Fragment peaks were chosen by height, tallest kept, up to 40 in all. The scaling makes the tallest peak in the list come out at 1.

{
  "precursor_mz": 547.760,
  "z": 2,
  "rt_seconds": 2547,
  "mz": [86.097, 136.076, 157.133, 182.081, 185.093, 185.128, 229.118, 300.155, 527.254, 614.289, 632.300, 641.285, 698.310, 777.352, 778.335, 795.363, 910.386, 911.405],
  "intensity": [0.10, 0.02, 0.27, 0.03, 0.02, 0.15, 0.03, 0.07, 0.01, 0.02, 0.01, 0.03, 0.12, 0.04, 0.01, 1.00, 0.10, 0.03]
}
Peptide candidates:
#1 ALDPGTRDSY (99%)
PTMs: none
Cleavages seen: 5 of 9
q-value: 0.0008
Species: Homo sapiens
Fragment assignments: 795.363 [y7], 157.133 [a2], 185.128 [b2], 698.310 [y6], 86.097 [imm L/I], 910.386 [y8], 300.155 [b3], 777.352 [y7-H2O], 641.285 [y5], 182.081 [y1], 229.118 [int(LD)], 136.076 [imm Y], 614.289 [int(PGTRDS)], 527.254 [int(PGTRD)], 778.335 [y7-NH3]

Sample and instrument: Sample from Homo sapiens. Experimental condition: extract: MHC class I immunoprecipitated peptides. The analysis was done without digesting the sample with a protease. For these measurements the instrument was orbitrap.